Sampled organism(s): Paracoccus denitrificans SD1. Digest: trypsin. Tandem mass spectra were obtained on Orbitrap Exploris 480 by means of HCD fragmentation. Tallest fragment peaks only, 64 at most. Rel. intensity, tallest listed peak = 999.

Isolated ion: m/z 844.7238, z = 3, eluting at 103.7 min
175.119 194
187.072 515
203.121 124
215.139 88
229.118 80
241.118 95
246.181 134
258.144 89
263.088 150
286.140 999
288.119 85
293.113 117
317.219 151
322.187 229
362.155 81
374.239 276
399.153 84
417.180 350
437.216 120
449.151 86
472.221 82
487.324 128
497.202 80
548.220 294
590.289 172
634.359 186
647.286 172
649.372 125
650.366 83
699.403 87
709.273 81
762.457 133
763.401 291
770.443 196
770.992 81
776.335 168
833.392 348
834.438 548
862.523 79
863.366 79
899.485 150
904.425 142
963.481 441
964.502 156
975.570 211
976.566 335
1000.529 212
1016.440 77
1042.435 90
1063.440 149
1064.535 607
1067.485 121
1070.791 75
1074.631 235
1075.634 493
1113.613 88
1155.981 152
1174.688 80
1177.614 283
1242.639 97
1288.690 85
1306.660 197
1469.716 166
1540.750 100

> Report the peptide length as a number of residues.
Length: 23 residues.

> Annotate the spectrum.
187.072 b2, 215.139 internal LT, 229.118 internal VE, 246.181 y2, 258.144 a3, 263.088 internal MM, 286.140 b3, 288.119 internal SEA, 293.113 internal YE, 317.219 y3, 362.155 internal VMM, 374.239 y4, 417.180 b4, 487.324 y5, 548.220 b5, 634.359 y6, 647.286 b6, 699.403 y7-CH4SO, 763.401 y7, 770.443 y8-CH4SO, 776.335 b7, 834.438 y8, 863.366 b8, 899.485 y9-CH4SO, 963.481 y9, 1000.529 y10-CH4SO, 1063.440 b10, 1064.535 y10, 1113.613 y11-CH4SO, 1177.614 y11, 1306.660 y12, 1469.716 y13, 1540.750 y14

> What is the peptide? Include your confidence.
DAVMMVESEAYELTEAEM(ox)LGAVK (0.99)

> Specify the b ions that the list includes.
b2, b3, b4, b5, b6, b7, b8 and b10.

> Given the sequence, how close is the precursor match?
The theoretical m/z is 844.7233, which gives an error of +0.6 ppm.

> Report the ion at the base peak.
The m/z 286.140 peak is b3, meaning the first 3 residues (DAV), charge 1+.

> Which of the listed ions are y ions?
y2, y3, y4, y5, y6, y7, y8, y9, y10, y11, y12, y13 and y14.